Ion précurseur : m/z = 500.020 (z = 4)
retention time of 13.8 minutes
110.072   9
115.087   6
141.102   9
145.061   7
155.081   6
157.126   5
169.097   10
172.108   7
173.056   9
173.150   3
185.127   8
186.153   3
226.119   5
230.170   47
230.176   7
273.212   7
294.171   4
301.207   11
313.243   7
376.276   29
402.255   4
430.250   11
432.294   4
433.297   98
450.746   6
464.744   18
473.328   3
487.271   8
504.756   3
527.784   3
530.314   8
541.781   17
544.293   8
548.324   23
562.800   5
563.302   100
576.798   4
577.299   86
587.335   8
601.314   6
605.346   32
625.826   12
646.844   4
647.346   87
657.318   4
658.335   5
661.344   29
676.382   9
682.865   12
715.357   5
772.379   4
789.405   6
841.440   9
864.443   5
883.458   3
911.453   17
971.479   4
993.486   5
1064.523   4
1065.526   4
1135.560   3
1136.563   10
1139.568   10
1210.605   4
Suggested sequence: [TMT6plex]-AEGGGGGGRPGAPAAGDGK[TMT6plex] (99%)
Modified residues: a TMT 6/10/11-plex tag on the N-terminus and a TMT 6/10/11-plex tag on K19 | Molecular formula: C77[13C]8H139N25[15N]2O28 | Share of listed intensity explained: 63% | Cleavages seen: 17 of 18 | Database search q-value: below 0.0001
Annotation:
  376.276 y1
  433.297 y2
  548.324 y3
  605.346 y4
  676.382 y5
  301.207 b1
  430.250 b2
  487.271 b3
  544.293 b4
  601.314 b5
  658.335 b6
  715.357 b7
  772.379 b8
  464.744 b9^2
  541.781 b11^2
  577.299 b12^2
  625.826 b13^2
  661.344 b14^2
  530.314 y3-H2O
  587.335 y4-H2O
  294.171 y4-H2O^2
  911.453 b9-NH3
  504.756 b10-NH3^2
  1065.526 b11-NH3
  1136.563 b12-NH3
  273.212 a1
  402.255 a2
  141.102 internal AP-CO
  145.061 internal GD-CO
  155.081 internal PG
  169.097 internal AP
  173.056 internal GD
  226.119 internal PGA
  230.170 tag ion

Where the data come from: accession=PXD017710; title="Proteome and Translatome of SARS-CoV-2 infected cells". The sample originates from Homo sapiens. Conditions of this sample: run type: fraction series; material: cells; fraction: 3. The sample was digested using trypsin. Acquired on Q Exactive HF with HCD.